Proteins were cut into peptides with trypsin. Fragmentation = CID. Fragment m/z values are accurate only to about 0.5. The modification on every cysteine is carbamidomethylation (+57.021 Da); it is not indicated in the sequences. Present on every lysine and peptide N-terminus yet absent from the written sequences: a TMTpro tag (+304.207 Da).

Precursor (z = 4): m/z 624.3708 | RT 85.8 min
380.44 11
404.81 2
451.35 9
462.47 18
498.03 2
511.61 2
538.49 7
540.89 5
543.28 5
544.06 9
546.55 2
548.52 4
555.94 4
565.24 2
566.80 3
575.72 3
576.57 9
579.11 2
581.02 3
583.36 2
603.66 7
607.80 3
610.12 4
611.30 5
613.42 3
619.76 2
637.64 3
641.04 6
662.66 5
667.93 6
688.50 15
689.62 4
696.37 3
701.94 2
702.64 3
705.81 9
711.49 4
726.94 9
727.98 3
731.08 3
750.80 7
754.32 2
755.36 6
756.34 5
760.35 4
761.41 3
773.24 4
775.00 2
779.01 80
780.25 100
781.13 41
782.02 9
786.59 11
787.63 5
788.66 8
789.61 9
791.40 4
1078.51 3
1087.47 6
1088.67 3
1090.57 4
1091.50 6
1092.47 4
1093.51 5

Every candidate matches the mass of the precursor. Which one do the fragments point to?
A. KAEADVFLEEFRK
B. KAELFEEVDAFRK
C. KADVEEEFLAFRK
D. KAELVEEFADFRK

C fits best. The matched b and y ions number 5 for A, 6 for B, 12 for C and 8 for D.

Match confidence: confident, 99%
Assigned peaks: 451.35 y1, 786.59 y10²⁺, 462.47 b3²⁺, 576.57 b5²⁺, 705.81 b7²⁺, 779.01 b8²⁺